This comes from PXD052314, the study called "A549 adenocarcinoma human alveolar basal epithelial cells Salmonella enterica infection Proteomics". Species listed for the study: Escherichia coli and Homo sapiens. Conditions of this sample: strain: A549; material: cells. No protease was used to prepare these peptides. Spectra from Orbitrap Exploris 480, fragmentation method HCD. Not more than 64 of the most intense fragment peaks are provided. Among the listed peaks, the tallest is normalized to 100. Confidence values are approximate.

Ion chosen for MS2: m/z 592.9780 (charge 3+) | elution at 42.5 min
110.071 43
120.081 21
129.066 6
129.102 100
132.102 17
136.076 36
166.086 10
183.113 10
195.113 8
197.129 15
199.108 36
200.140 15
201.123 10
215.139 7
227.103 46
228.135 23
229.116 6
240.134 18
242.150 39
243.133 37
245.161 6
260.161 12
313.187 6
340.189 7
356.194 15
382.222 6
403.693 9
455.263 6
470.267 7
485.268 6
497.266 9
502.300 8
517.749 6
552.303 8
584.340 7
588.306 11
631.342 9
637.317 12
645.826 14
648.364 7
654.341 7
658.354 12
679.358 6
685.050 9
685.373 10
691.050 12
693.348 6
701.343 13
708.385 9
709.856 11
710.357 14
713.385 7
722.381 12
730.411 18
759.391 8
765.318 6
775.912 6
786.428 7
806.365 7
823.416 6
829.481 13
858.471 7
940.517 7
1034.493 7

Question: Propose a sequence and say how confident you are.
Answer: PEINTNHLDKQQVQL (near certain)

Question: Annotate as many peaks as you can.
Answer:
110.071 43 immonium H
120.081 21 unassigned
129.066 6 unassigned
129.102 100 unassigned
132.102 17 y1
136.076 36 unassigned
166.086 10 unassigned
183.113 10 unassigned
195.113 8 unassigned
197.129 15 unassigned
199.108 36 a2
200.140 15 unassigned
201.123 10 unassigned
215.139 7 unassigned
227.103 46 b2
228.135 23 unassigned
229.116 6 unassigned
240.134 18 unassigned
242.150 39 y2-H2O
243.133 37 y2-NH3
245.161 6 unassigned
260.161 12 y2
313.187 6 unassigned
340.189 7 b3
356.194 15 int(QQV)
382.222 6 unassigned
403.693 9 b7²⁺
455.263 6 unassigned
470.267 7 y4-NH3
485.268 6 unassigned
497.266 9 unassigned
502.300 8 unassigned
517.749 6 b9²⁺
552.303 8 unassigned
584.340 7 unassigned
588.306 11 unassigned
631.342 9 unassigned
637.317 12 b11-NH3²⁺
645.826 14 b11²⁺
648.364 7 unassigned
654.341 7 unassigned
658.354 12 unassigned
679.358 6 unassigned
685.050 9 unassigned
685.373 10 unassigned
691.050 12 unassigned
693.348 6 unassigned
701.343 13 b12-NH3²⁺
708.385 9 unassigned
709.856 11 b12²⁺
710.357 14 b12²⁺+i
713.385 7 unassigned
722.381 12 unassigned
730.411 18 unassigned
759.391 8 b13²⁺
765.318 6 unassigned
775.912 6 y13²⁺
786.428 7 unassigned
806.365 7 unassigned
823.416 6 b14²⁺
829.481 13 unassigned
858.471 7 y7
940.517 7 unassigned
1034.493 7 b9

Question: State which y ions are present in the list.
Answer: y1, y2, y7 and y13.

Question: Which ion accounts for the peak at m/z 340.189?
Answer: You are looking at b3 at m/z 340.189, which corresponds to the first 3 residues (PEI), charge 1+.